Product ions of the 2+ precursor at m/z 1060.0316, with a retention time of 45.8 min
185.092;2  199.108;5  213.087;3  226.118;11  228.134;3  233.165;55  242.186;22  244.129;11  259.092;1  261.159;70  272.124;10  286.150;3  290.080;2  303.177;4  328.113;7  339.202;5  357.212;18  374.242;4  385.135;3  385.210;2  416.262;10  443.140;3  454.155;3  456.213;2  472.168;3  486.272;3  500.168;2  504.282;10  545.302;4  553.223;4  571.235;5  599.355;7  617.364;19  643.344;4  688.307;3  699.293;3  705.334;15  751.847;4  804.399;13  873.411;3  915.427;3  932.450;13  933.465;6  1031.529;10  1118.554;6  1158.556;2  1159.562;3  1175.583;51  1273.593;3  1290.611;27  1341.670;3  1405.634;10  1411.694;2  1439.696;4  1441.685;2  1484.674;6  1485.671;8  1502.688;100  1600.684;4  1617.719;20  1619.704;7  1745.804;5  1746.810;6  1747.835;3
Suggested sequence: IFIKDPDDGSVQVC(+57.02)ELQR - very strong
Modifications: carbamidomethylation on C14 | Theoretical neutral mass: 2118.0416 Da | Precursor error: +3.3 ppm | Cleavages seen: 15 of 17 | From protein: EF-hand domain-containing protein (LMXM_33_2950, E9B584) | Location: 114-131 | Protein's organism: Leishmania mexicana | Precursor neutral mass: 2118.049 Da
Marked peaks: int DP-CO at 185.09, int DP at 213.09, int VQ at 228.13, a2 at 233.17, int IK at 242.19, int KD at 244.13, b2 at 261.16, y2-NH3 at 286.15, int C(+57.02)E at 290.08, y2 at 303.18, int DPD at 328.11, int IKD at 357.21, b3 at 374.24, int PDDG at 385.14, y3 at 416.26, int DPDD at 443.14, int PDDGS at 472.17, int FIKD at 504.28, y4 at 545.30, int PDDGSV at 571.24, b5-H2O at 599.36, b5 at 617.36, y5-NH3 at 688.31, y5 at 705.33, y13^2 at 751.85, y6 at 804.40, y15^2 at 873.41, y7-NH3 at 915.43, y7 at 932.45, y8 at 1031.53, y9 at 1118.55, y10-NH3 at 1158.56, y10-NH3 iso1 at 1159.56, y10 at 1175.58, y11-NH3 at 1273.59, y11 at 1290.61, y12 at 1405.63, y13-H2O at 1484.67, y13-NH3 at 1485.67, y13 at 1502.69, y14-NH3 at 1600.68, y14 at 1617.72, y15 at 1745.80, y15 iso1 at 1746.81

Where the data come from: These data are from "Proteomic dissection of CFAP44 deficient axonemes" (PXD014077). The biological material was derived from Leishmania mexicana MHOM/GT/2001/U1103. Experimental condition: strain: MHOM/GT/2001/U1103 Cas9 T7; material: flagellar skeletons (axonemes) of promastigotes; genotype: parental (Cas9 T7); extract: detergent- and salt-insoluble flagellar skeleton fraction. Proteins were cut into peptides with trypsin. Fragmentation: HCD; instrument: Q Exactive.